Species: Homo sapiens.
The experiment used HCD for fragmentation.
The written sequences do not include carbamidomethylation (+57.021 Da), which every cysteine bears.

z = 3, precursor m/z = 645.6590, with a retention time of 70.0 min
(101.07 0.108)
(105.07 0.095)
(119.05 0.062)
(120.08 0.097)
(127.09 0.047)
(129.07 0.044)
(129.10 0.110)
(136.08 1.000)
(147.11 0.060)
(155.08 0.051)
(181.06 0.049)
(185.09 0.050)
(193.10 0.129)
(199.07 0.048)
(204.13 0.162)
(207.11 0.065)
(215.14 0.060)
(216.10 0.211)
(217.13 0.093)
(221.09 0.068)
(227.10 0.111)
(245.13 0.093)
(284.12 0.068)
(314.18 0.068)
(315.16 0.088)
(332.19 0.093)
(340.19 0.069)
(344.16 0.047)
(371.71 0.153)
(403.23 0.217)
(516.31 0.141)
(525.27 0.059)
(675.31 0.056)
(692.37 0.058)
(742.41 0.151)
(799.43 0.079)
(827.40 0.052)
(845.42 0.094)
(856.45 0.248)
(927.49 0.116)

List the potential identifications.
SQQSPFLGYAGGPELAQGK (confidence 99%)

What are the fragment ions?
{"101.07": "Imm-Q", "120.08": "Imm-F", "127.09": "int. GP-28", "129.07": "int. AG", "129.10": "y1-18", "136.08": "Imm-Y", "147.11": "y1", "155.08": "int. GP", "185.09": "int. SP", "193.10": "int. GY-28", "199.07": "b2-17", "204.13": "y2", "216.10": "b2", "217.13": "int. PF-28", "221.09": "int. GY", "227.10": "int. PE", "245.13": "int. PF", "284.12": "int. GPE", "314.18": "y3-18", "315.16": "y3-17", "332.19": "y3", "340.19": "int. PEL", "344.16": "b3", "371.71": "y7^2+", "403.23": "y4", "516.31": "y5", "675.31": "b6", "742.41": "y7", "799.43": "y8", "827.40": "b8-18", "845.42": "b8", "856.45": "y9", "927.49": "y10"}

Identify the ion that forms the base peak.
Identity of m/z 136.08: Imm-Y - the immonium ion of tyrosine.

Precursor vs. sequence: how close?
We calculate m/z 645.6584, so the error is +0.9 ppm.